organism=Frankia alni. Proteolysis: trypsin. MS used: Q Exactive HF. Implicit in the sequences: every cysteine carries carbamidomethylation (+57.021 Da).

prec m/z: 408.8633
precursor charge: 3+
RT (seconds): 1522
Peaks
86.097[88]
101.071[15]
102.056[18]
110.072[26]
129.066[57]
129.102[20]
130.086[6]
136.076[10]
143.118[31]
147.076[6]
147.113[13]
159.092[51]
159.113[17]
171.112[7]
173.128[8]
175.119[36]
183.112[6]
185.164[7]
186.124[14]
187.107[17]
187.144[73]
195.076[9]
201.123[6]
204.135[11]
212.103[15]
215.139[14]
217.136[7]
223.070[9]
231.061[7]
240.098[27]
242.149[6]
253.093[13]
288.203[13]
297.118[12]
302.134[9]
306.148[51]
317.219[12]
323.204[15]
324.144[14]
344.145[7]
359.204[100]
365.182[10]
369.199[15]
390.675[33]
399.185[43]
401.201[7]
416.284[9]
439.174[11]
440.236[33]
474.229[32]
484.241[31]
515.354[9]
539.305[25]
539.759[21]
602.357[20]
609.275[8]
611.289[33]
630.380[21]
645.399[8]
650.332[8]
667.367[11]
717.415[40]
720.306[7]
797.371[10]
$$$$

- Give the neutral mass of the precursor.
  Neutral mass = 3 × (m/z − 1.00728) = 1223.568 Da.

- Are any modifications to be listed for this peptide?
  No, nothing to report.

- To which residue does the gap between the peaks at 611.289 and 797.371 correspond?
  The residue matching the gap of 186.082 is tryptophan (W), residue mass 186.079.

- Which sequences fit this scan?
  EQGLWHDPSR (confident, 99%)

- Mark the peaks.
  175.119 -> y1 | 359.204 -> y3 | 474.229 -> y4 | 611.289 -> y5 | 306.148 -> y5++ | 797.371 -> y6 | 399.185 -> y6++ | 484.241 -> y8++ | 390.675 -> y6-NH3++ | 539.759 -> y9-NH3++ | 240.098 -> b2-H2O | 297.118 -> b3-H2O | 102.056 -> a1 | 143.118 -> GL-CO internal | 171.112 -> GL internal | 253.093 -> HD internal | 324.144 -> WH internal | 439.174 -> WHD internal | 86.097 -> imm. L/I | 101.071 -> imm. Q | 110.072 -> imm. H | 159.092 -> imm. W

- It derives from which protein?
  Aconitate hydratase A (acnA, Q0RP21), residues 339 to 348.

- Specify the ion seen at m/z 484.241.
  The peak at m/z 484.241 is assigned to y8++, which represents the last 8 residues (GLWHDPSR), charge 2+.